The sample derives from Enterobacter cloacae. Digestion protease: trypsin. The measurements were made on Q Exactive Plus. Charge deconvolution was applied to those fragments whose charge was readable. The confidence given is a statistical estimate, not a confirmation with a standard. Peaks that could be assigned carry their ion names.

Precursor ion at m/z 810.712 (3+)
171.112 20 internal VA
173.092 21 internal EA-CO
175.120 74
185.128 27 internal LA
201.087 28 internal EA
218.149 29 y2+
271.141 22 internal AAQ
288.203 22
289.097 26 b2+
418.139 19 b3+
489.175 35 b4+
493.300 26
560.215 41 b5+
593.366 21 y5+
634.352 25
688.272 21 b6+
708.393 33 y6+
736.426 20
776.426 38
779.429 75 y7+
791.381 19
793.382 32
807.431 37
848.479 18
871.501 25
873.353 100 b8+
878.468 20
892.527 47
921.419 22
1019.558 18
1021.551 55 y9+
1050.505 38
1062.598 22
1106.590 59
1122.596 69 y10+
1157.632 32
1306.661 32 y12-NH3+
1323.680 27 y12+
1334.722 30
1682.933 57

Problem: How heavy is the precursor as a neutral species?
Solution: 2429.114 Da, obtained as 3 × (m/z − 1.00728).

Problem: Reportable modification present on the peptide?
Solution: Yes, as follows: carbamidomethylation on C1.

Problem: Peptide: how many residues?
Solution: Residues: 22.

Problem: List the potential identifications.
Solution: C[+57.0215]QEAAQQGYANSTELADYLVAK - 99%

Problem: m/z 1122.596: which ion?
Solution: The peak at m/z 1122.596 belongs to y10+, i.e. the last 10 residues (TELADYLVAK), charge 1+.